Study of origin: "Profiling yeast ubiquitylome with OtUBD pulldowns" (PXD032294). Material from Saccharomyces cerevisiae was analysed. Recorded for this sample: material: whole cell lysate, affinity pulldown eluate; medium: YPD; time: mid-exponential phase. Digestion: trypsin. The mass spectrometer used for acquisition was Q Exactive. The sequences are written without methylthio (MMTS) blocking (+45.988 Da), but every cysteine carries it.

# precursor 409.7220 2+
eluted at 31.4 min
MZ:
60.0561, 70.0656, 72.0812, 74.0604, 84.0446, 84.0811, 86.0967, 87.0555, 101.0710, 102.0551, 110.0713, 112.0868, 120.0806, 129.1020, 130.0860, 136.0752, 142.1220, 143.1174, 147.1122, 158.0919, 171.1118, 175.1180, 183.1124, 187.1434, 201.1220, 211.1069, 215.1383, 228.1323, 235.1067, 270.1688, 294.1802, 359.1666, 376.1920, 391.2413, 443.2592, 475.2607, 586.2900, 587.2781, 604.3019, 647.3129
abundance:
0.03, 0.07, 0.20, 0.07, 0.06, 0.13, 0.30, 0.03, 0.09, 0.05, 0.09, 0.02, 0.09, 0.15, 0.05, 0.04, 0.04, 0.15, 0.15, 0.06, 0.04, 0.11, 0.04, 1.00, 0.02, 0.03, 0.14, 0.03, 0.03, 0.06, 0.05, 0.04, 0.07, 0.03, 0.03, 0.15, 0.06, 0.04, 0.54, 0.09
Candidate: TIEVSNR (99%)
Modifications: none | Molecular formula: C33H59N11O13 | Error: +0.1 ppm | Bond coverage: 4 of 6 | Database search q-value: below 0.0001 | From protein: Tricalbin-2 (TCB2, P48231) | Residues: 1039-1045 | Taxon: Saccharomyces cerevisiae | Order taken from the database: T1-I2, S5-N6
Fragment ions: 187.1434 [a2+], 604.3019 [y5+], 86.0967 [imm L/I], 72.0812 [imm V], 475.2607 [y4+], 215.1383 [b2+], 175.1180 [y1+], 74.0604 [a1+], 376.1920 [y3+], 158.0919 [y1-NH3+], 586.2900 [y5-H2O+], 84.0446 [imm E-H2O], 102.0551 [imm E], 587.2781 [y5-NH3+], 359.1666 [y3-NH3+], 87.0555 [imm N], 112.0868 [imm R-NH3]